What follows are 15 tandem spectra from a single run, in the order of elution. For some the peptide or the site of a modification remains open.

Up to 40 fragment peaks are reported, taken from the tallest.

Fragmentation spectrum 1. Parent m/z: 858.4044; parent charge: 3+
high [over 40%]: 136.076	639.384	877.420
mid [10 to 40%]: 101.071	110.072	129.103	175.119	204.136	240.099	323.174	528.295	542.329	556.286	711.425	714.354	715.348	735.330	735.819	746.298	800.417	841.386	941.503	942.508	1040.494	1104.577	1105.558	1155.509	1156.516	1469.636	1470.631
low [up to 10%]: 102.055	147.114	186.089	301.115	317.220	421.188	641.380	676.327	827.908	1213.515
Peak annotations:
101.071,imm. Q
102.055,imm. E
129.103,y(1)-18
136.076,imm. Y
147.114,y(1)
186.089,GQ internal
204.136,y(2)
301.115,EGN internal
317.220,y(3)
323.174,PPQ internal
528.295,a(5)
542.329,y(5)
556.286,b(5)
639.384,y(6)
714.354,b(7)
735.330,b(13)^2
877.420,b(8)
941.503,y(10)
942.508,y(10) isotope
1040.494,b(9)
1104.577,y(11)
1155.509,b(10)
1156.516,b(10) isotope
1469.636,b(13)
1470.631,b(13) isotope
Putative peptide: REGNVSAYYN[Deamidated]GQEYGSSAPPQLGK, probability 40%

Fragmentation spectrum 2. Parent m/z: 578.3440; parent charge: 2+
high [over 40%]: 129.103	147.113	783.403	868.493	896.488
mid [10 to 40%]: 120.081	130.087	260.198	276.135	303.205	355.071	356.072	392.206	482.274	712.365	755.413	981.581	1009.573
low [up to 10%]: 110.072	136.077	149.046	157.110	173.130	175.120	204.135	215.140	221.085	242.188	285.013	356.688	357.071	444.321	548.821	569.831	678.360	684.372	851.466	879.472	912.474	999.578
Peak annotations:
129.103,y(1)-18
130.087,y(1)-17
147.113,y(1)
242.188,y(2)-18
260.198,y(2)
356.688,b(6)^2
392.206,b(7)^2
444.321,y(4)
482.274,b(4)
569.831,parent-17^2
684.372,a(6)
712.365,b(6)
755.413,a(7)
783.403,b(7)
868.493,a(8)
896.488,b(8)
981.581,a(9)
999.578,y(9)
1009.573,b(9)
Putative peptide: RPLDTEAIIK, probability 99%

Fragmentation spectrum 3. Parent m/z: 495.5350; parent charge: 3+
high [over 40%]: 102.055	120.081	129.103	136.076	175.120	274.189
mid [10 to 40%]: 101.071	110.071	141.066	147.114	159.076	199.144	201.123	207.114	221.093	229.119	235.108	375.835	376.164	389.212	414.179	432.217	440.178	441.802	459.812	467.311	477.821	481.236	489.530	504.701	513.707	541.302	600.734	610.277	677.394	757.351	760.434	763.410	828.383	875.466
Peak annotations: none
Putative peptide: not identified

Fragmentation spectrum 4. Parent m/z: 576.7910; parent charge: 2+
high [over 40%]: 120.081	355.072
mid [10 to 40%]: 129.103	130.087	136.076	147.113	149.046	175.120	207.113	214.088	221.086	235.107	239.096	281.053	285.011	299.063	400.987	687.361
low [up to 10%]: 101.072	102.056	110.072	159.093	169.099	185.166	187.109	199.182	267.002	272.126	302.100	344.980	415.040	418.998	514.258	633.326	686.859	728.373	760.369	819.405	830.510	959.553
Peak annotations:
129.103,y(1)-18
130.087,y(1)-17
136.076,imm. Y
147.113,y(1)
159.093,imm. W
187.109,y(2)-17
207.113,a(2)
235.107,b(2)
633.326,y(6)
819.405,y(7)
Putative peptide: YAVWNDVTGK, probability 80%

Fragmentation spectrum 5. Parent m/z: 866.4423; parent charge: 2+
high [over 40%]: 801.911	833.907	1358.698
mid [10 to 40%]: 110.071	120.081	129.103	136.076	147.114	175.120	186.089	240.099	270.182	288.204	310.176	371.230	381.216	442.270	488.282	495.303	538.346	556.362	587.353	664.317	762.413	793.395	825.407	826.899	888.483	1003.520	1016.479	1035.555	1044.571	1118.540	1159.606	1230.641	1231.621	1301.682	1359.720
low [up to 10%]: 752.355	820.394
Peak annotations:
175.120,y(1)
288.204,y(2)
488.282,y(4)
587.353,y(5)
1044.571,y(9)
1159.606,y(10)
1230.641,y(11)
1301.682,y(12)
1358.698,y(13)
Putative peptide: STNAGAADSQELVAEIR, probability 90%

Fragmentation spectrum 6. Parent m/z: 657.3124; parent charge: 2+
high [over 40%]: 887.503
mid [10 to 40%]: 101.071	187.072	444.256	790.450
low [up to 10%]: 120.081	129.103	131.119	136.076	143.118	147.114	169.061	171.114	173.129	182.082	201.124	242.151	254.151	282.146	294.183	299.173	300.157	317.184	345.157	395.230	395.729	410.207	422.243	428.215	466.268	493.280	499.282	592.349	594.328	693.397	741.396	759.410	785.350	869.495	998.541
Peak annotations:
101.071,a(1)
120.081,imm. F
136.076,imm. Y
182.082,y(1)
785.350,b(8)
Putative peptide: QATNQGANFTVY, probability 45%

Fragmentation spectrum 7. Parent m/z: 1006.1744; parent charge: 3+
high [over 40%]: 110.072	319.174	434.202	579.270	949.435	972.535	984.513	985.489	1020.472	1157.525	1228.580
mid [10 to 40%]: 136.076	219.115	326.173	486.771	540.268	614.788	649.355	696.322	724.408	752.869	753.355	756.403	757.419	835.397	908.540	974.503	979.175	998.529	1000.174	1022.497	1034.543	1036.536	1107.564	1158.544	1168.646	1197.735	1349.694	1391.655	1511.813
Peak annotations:
110.072,imm. H
136.076,imm. Y
319.174,y(3)
326.173,PVE internal
434.202,y(4)
486.771,b(9)^2
540.268,PVEVD internal
579.270,y(11)^2
614.788,y(12)^2
649.355,b(12)^2
696.322,y(13)^2
752.869,y(14)^2
756.403,b(14)^2
835.397,y(8)
908.540,b(9)-64
949.435,y(9)
972.535,b(9)
984.513,parent-64^3
998.529,b(18)^2
1000.174,parent-17^3
1020.472,y(10)
1022.497,y(19)^2
1157.525,y(11)
1168.646,b(11)
1228.580,y(12)
1391.655,y(13)
1511.813,b(14)
Putative peptide: RLGVIAM[Oxidation]NTPVEVDIYAHANSTNVN[Deamidated]GSR isolated at M+1, probability 80%

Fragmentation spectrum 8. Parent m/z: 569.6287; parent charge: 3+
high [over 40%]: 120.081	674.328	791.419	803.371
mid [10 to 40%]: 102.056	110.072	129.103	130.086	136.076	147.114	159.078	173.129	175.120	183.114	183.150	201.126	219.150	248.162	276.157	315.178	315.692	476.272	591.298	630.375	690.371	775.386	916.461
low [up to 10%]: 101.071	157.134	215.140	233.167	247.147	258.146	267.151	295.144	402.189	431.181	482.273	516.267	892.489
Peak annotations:
102.056,imm. E
120.081,imm. F
129.103,y(1)-18
130.086,y(1)-17
147.114,y(1)
159.078,b(2)
173.129,TV-28 internal
183.114,TV-18 internal
201.126,TV internal
215.140,LT internal
248.162,y(2)
315.178,b(3)
402.189,b(7)^2
431.181,TVDD internal
476.272,y(4)
591.298,y(5)
674.328,b(6)
690.371,y(6)
791.419,y(7)
803.371,b(7)
916.461,b(8)
Putative peptide: SARPFDELTVDDLTK, probability 99%

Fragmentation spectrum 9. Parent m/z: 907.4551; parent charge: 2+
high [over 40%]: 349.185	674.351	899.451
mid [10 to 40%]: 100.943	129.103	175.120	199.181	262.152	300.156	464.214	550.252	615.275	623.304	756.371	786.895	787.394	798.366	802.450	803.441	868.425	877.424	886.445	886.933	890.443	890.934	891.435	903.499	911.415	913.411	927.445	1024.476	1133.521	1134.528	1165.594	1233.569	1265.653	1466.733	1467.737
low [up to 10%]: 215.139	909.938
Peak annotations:
175.120,y(1)
215.139,a(2)
262.152,y(2)
300.156,b(3)
349.185,y(3)
464.214,y(4)
550.252,b(5)
674.351,y(6)
802.450,y(7)
903.499,y(8)
911.415,b(8)
1165.594,y(10)
Putative peptide: LEGIDVFDTKPLDSSR + a sodium ion in place of a proton (+21.982 Da) (site open), probability 90%

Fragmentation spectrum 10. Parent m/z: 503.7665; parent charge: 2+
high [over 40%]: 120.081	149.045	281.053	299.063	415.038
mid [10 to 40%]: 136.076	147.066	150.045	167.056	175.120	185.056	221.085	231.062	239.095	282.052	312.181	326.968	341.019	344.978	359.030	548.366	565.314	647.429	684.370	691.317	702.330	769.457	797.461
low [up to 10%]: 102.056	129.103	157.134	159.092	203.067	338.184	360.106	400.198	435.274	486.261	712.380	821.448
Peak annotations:
102.056,imm. E
120.081,imm. F
175.120,y(1)
203.067,a(2)
231.062,b(2)
360.106,b(3)
435.274,y(3)
647.429,y(5)
Putative peptide: DDEVILFR, probability 65%

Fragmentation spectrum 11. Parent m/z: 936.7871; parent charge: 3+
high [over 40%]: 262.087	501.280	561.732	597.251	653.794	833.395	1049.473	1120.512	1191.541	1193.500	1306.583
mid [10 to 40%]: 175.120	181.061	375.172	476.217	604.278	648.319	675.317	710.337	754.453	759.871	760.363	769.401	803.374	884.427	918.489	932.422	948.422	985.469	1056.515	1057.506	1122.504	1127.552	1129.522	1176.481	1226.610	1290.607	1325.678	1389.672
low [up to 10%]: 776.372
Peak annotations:
175.120,y(1)
501.280,y(4)
648.319,y(5)
769.401,y(7)-64
776.372,y(6)
833.395,y(7)
884.427,y(8)-64
948.422,y(8)
985.469,y(9)-64
1049.473,y(9)
1056.515,y(10)-64
1120.512,y(10)
1127.552,y(11)-64
1176.481,b(12)-17
1191.541,y(11)
1193.500,b(12)
1226.610,y(12)-64
1290.607,y(12)
1306.583,b(13)
1325.678,y(13)-64
1389.672,y(13)
Putative peptide: NMITGAAQM[Dioxidation]DGAIIVVAATDGQM[Oxidation]PQTR, probability 45%; alternatively NM[Dioxidation]ITGAAQMDGAIIVVAATDGQM[Oxidation]PQTR, probability 35%
The fragments leave the site open.

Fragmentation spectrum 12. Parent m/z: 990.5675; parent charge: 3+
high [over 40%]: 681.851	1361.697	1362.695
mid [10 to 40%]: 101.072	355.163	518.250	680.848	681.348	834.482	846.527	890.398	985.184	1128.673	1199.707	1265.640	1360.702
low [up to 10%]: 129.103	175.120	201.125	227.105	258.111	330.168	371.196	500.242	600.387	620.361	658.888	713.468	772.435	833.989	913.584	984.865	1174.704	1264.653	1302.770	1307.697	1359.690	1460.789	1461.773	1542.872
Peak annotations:
101.072,imm. Q
175.120,y(1)
600.387,y(5)
620.361,b(5)
713.468,y(6)
834.482,y(15)^2
846.527,b(7)
913.584,y(8)
1128.673,y(10)
1174.704,b(10)
1199.707,y(11)
1302.770,b(11)
Putative peptide: LLQQHIISLQQPEQ[Deamidated]LASQSLLSPLKR, probability 80%; alternatively LLQQHIISLQQPEQLASQSLLSPLKR isolated at M+1, probability 5%
A deamidated peptide is hard to tell from a heavier isotope of the unmodified one.

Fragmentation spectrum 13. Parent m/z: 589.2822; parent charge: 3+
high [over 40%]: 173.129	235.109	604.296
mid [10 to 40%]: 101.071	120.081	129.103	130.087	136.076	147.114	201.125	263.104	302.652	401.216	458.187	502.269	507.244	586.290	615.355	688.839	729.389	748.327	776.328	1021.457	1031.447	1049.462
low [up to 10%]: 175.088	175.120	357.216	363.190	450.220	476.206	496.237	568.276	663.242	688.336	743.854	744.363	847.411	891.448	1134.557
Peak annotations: none
Putative peptide: unknown

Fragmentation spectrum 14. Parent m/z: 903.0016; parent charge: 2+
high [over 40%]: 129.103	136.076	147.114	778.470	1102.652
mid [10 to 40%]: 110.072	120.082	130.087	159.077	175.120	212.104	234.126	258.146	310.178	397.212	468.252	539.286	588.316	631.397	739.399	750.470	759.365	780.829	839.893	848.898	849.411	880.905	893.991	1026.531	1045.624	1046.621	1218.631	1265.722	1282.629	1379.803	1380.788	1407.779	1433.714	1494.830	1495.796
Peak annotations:
120.082,imm. F
129.103,y(1)-18
130.087,y(1)-17
136.076,imm. Y
147.114,y(1)
159.077,AS internal
310.178,y(2)
397.212,y(3)
468.252,y(4)
539.286,y(5)
631.397,b(5)
739.399,b(14)-17^2
750.470,a(6)
759.365,y(7)
778.470,b(6)
893.991,parent-17^2
1026.531,y(10)
1045.624,b(9)
1046.621,b(9) isotope
1102.652,b(10)
1265.722,b(11)
1407.779,b(13)
1494.830,b(14)
Putative peptide: RLFTLFPGLGYAASYK isolated at M+1, probability 99%

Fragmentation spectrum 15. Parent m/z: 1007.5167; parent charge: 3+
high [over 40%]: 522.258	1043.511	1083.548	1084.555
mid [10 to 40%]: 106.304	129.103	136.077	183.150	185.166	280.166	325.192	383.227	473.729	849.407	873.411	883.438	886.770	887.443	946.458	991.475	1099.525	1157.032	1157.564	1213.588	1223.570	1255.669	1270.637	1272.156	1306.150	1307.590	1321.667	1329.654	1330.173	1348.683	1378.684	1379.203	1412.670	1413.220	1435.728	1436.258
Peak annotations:
136.077,imm. Y
280.166,b(3)-18
873.411,y(8)
991.475,y(18)^2
1083.548,y(10)
1084.555,y(10) isotope
1099.525,y(20)^2
1157.032,y(21)^2
1213.588,y(22)^2
1329.654,y(12)-18
1412.670,y(26)^2
Putative peptide: VPTIAIIDTDSEPSLVTYPIPGNDDSLR and a sodium ion in place of a proton (+21.982 Da), position not fixed by the fragments, probability 40%

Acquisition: Biological source: Saccharomyces cerevisiae. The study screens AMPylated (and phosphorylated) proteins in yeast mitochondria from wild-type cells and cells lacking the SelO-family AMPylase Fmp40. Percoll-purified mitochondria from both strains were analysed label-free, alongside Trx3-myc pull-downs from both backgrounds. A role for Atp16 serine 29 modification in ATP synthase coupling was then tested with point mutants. Recorded for this sample: material: mitochondria; genotype: fmp40 deletion; method: Orbitrap Exploris 480, DDA positive mode. Protease: trypsin. These are HCD spectra.